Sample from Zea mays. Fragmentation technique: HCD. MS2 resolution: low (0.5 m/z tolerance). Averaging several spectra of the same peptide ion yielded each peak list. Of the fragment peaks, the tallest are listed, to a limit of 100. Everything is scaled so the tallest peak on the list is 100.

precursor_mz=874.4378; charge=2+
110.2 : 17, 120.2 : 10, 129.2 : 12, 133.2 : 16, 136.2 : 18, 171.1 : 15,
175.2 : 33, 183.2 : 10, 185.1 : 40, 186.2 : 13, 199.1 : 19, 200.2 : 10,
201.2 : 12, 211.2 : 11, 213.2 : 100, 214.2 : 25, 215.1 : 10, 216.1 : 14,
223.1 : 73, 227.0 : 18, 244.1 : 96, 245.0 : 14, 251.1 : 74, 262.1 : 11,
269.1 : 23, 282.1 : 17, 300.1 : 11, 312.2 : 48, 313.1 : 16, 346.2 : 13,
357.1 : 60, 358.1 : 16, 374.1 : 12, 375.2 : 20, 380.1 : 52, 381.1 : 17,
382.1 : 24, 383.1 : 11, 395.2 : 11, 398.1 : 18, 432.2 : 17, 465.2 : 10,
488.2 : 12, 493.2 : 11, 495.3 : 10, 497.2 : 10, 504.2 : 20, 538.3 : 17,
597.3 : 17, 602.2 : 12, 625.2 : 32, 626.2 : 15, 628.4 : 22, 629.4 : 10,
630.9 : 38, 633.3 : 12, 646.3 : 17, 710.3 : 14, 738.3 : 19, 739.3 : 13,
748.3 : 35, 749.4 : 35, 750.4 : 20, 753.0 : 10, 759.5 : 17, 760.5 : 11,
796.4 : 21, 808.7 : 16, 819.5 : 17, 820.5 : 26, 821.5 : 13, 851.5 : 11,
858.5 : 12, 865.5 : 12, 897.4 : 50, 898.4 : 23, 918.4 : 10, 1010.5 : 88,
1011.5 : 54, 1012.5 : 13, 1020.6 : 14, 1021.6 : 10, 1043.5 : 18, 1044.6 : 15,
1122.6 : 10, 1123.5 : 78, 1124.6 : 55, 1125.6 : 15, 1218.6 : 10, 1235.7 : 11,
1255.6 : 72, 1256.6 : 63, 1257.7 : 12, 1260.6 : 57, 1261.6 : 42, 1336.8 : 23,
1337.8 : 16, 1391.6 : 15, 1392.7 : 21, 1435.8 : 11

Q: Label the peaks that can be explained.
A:
136.2,immonium Y
175.2,y1+
216.1,a2+
227.0,b2-NH3+
244.1,b2+
357.1,b3+
358.1,b3+ iso1
488.2,b4+
504.2,y4+
597.3,a5+
625.2,b5+
626.2,b5+ iso1
630.9,y10++
633.3,y5+
710.3,a6+
738.3,b6+
753.0,y12++
796.4,y6+
851.5,b7+
865.5,prec-H2O++
897.4,y7+
898.4,y7+ iso1
1010.5,y8+
1011.5,y8+ iso1
1123.5,y9+
1124.6,y9+ iso1
1260.6,y10+
1261.6,y10+ iso1
1391.6,y11+

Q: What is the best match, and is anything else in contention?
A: DQLMHLLTYETVER
ID confidence: 99%
Other candidates: none

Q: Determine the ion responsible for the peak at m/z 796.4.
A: The peak at m/z 796.4 is y6+: the last 6 residues (YETVER), charge 1+.